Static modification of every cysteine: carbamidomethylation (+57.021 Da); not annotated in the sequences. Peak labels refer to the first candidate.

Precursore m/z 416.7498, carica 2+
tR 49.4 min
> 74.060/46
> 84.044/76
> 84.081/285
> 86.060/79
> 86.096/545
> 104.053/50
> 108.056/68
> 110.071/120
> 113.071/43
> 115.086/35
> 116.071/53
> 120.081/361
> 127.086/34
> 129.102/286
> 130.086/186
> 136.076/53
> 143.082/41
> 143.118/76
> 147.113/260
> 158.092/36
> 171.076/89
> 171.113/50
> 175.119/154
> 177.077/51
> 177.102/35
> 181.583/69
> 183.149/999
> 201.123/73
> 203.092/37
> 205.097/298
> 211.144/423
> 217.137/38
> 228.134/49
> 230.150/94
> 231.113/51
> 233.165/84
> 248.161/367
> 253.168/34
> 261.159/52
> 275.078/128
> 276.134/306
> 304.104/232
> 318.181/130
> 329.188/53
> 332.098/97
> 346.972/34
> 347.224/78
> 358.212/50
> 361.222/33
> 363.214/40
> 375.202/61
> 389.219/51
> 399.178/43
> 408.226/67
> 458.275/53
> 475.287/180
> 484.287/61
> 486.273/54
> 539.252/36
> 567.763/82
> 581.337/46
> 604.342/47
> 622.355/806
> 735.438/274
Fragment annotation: y1 (147.113), y2 (248.161), y5 (475.287), y6 (622.355), y7 (735.438), b2 (211.144), b3 (358.212), b5 (486.273), y1-H2O (129.102), y1-NH3 (130.086), y2-H2O (230.150), y4-NH3(2+) (201.123), y6-H2O (604.342), a2 (183.149), a5 (458.275), internal-AV-CO (143.118), internal-AV (171.113), internal-FG-CO (177.102), internal-FG (205.097), internal-GAV (228.134), internal-LF-CO (233.165), internal-LF (261.159), internal-FGA (276.134), internal-LFG (318.181), internal-FGAV (375.202), internal-LFGA (389.219), immonium T (74.060), immonium K-NH3 (84.081), immonium L/I (86.096), immonium F (120.081)
Interpretation: PLFGAVTK (very high)
Mods: none
Theoretical neutral mass: 831.4854 Da
Error: -0.5 ppm
Cleavages seen: 6 of 7
Protein match: Fibrillin-1 (FBN1, P35555)
Protein positions: 673-680
Protein's organism: Homo sapiens
Observed mass: 831.485 Da
Residues whose order the peaks leave open: G4-A5

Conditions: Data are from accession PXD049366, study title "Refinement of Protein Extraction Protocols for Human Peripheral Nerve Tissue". The sample was sourced from Homo sapiens. Sample conditions: material: sural nerve tissue, fresh frozen; extract: 8 M urea, Bioruptor sonication. The digesting enzyme was trypsin. Instrument: Orbitrap Eclipse (fragmentation by HCD).